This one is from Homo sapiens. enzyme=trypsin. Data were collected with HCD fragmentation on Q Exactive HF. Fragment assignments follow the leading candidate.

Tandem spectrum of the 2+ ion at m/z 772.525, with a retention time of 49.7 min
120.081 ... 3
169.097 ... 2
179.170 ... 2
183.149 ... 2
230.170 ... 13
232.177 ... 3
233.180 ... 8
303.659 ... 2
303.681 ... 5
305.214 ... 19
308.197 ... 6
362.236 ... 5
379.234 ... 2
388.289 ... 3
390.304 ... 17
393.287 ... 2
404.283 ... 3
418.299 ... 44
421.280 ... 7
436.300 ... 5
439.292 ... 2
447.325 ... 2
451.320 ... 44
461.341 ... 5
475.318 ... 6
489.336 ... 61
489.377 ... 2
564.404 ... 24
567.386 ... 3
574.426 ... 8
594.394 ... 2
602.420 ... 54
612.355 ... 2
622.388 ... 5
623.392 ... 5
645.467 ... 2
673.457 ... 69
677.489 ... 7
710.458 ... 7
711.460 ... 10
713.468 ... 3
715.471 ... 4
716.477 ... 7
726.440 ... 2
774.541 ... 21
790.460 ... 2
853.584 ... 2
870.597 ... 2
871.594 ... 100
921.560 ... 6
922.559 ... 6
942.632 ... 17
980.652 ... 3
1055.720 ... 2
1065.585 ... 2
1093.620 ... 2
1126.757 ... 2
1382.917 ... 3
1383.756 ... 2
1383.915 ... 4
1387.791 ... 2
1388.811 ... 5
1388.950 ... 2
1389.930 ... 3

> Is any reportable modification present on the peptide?
Yes. The peptide carries the following: a TMTpro tag on the N-terminus and a TMTpro tag on K9.

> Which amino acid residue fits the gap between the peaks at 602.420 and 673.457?
Observed difference: 71.037. Matching residue: alanine (A). Residue mass: 71.037.

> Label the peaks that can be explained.
169.097 -> AP internal, 305.214 -> cleaved tag, 308.197 -> PPI internal, 379.234 -> IAPP internal, 390.304 -> a(1)+, 418.299 -> b(1)+, 421.280 -> PPII internal, 436.300 -> y(5)++, 451.320 -> y(1)+, 461.341 -> a(2)+, 489.336 -> b(2)+, 564.404 -> y(2)+, 574.426 -> a(3)+, 602.420 -> b(3)+, 645.467 -> a(4)+, 673.457 -> b(4)+, 677.489 -> y(3)+, 774.541 -> y(4)+, 871.594 -> y(5)+, 942.632 -> y(6)+, 980.652 -> b(7)+, 1055.720 -> y(7)+, 1126.757 -> y(8)+

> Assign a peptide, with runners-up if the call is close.
(tmtpro)-LAIAPPIIK(tmtpro) [0.99]

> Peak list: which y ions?
y1, y2, y3, y4, y5, y6, y7 and y8.